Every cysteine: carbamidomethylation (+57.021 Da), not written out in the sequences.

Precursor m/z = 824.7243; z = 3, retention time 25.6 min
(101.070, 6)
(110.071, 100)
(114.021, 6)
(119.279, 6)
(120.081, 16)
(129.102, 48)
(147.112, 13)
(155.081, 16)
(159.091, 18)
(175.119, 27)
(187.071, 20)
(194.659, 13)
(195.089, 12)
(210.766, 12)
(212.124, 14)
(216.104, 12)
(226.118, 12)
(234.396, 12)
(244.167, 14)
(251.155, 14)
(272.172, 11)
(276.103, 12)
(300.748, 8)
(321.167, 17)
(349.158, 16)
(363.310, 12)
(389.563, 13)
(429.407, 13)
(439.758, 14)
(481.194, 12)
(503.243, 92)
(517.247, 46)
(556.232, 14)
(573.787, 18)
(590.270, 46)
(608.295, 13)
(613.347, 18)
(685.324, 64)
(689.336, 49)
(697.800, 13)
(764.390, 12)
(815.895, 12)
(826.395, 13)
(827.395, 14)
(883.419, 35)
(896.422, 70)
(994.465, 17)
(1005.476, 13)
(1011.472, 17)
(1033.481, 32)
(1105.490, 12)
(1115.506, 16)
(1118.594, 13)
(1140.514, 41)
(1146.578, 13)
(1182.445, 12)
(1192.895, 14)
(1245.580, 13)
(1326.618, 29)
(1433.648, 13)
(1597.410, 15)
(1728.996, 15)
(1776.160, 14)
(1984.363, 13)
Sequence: GEQVRDPGGHLWEQGHVSPCAR, probability 99%
Modifications: only the fixed ones
Molecular formula: C104H158N36O33S
Calculated monoisotopic mass: 2471.1513 Da
Measured neutral mass: 2471.151 Da
Explained peaks:
m/z 175.119: y1
m/z 503.243: y4
m/z 590.270: y5
m/z 689.336: y6
m/z 826.395: y7
m/z 883.419: y8
m/z 1011.472: y9
m/z 1140.514: y10
m/z 1326.618: y11
m/z 187.071: b2
m/z 685.324: b6
m/z 896.422: b9
m/z 1033.481: b10
m/z 517.247: b10^2
m/z 1146.578: b11
m/z 573.787: b11^2
m/z 994.465: y9-17
m/z 1105.490: b20-17^2
m/z 155.081: int. PG
m/z 195.089: int. GH
m/z 101.070: Imm-Q
m/z 110.071: Imm-H
m/z 159.091: Imm-W
m/z 827.395: y7 13C

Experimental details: Sample details: run type: standard. Precursors were fragmented using HCD. Source: synthetic peptides.